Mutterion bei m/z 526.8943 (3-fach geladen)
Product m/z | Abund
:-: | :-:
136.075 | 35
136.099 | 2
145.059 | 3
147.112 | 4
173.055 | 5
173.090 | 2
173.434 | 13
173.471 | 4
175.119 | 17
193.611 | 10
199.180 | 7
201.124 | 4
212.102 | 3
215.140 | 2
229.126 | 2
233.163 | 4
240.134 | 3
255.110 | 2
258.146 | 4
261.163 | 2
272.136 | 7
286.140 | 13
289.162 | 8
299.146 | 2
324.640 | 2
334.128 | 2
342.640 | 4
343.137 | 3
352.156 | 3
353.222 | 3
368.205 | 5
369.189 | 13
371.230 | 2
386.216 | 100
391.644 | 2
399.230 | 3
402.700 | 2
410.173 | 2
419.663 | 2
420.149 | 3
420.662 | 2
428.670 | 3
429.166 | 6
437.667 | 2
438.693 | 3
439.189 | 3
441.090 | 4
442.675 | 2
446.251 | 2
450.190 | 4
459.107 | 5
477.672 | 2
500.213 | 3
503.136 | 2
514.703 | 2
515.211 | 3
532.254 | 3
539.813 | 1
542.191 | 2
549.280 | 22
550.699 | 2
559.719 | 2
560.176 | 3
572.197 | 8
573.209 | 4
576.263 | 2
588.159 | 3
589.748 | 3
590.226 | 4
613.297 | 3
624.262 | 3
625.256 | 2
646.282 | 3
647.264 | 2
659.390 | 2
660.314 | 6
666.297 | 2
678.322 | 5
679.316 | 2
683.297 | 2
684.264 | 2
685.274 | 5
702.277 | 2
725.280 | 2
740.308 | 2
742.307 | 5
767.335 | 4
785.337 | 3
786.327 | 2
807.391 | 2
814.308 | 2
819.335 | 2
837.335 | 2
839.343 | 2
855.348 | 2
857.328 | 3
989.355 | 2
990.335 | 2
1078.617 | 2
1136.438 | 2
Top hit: GDIIFDTDEYPNR, carrying an aluminium ion in place of three protons (+23.958 Da) at an undetermined site, 90%
Organism: Fusobacterium nucleatum
Ion assignments:
mz,ion
386.216,y3
136.075,immonium Y
549.280,y4
175.119,y1
286.140,b3
369.189,y3-NH3
193.611,y3(2+)
289.162,y2
272.136,y2-NH3
660.314,y5-H2O
173.055,b2
368.205,y3-H2O
678.322,y5
685.274,b6
258.146,a3
399.230,b4
212.102,PN internal
532.254,y4-NH3
438.693,y7-H2O(2+)
439.189,y7-NH3(2+)
145.059,a2
503.136,FD[Cation:Al]TD internal
786.327,b7
371.230,a4
647.264,y10(2+)

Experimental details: Material from Fusobacterium nucleatum subsp. nucleatum ATCC 23726 was analysed. The sample: strain: ATCC 23726. Peptides were produced with trypsin as the protease. Spectra were recorded on Orbitrap Fusion using HCD fragmentation.